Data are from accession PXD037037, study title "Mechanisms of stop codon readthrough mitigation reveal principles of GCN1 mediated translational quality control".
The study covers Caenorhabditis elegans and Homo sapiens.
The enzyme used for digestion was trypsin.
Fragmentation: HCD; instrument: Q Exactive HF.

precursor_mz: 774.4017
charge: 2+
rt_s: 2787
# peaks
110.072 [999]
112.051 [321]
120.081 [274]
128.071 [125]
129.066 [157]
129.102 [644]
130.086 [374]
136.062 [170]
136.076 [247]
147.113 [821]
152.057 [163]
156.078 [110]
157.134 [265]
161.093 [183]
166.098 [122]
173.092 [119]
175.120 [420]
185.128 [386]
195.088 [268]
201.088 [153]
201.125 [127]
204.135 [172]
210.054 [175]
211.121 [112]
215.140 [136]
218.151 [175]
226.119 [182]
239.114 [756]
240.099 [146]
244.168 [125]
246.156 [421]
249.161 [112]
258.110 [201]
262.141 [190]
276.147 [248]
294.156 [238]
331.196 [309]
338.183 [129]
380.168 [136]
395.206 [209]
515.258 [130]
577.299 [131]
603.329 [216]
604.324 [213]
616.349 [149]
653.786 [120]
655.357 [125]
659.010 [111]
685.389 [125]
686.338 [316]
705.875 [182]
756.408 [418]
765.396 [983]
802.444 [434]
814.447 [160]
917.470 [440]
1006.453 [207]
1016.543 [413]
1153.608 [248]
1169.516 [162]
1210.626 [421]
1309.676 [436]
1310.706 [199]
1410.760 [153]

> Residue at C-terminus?
Arginine (R).

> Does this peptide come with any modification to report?
The answer is no.

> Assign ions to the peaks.
175.120 (y1 +R), 246.156 (y2 +A), 616.349 (y6), 802.444 (y8 +SV), 917.470 (y9 +D), 1016.543 (y10 +V), 1153.608 (y11 +H), 577.299 (y11^2), 1210.626 (y12 +G), 1309.676 (y13 +V), 655.357 (y13^2), 1410.760 (y14 +T), 705.875 (y14^2), 239.114 (b2 +HT), 338.183 (b3 +V), 395.206 (b4 +G), 211.121 (a2), 765.396 (precursor-H2O^2), 129.066 (internal AG), 173.092 (internal EA-CO), 195.088 (internal GH), 201.088 (internal EA), 201.125 (internal TV), 294.156 (internal VGH), 110.072 (immonium H)

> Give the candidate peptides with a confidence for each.
HTVGHVDSVAGLEAR
Match probability: 99%

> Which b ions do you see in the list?
b2, b3 and b4.

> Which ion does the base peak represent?
The peak at m/z 110.072 is assigned to immonium H, which represents the immonium ion of histidine.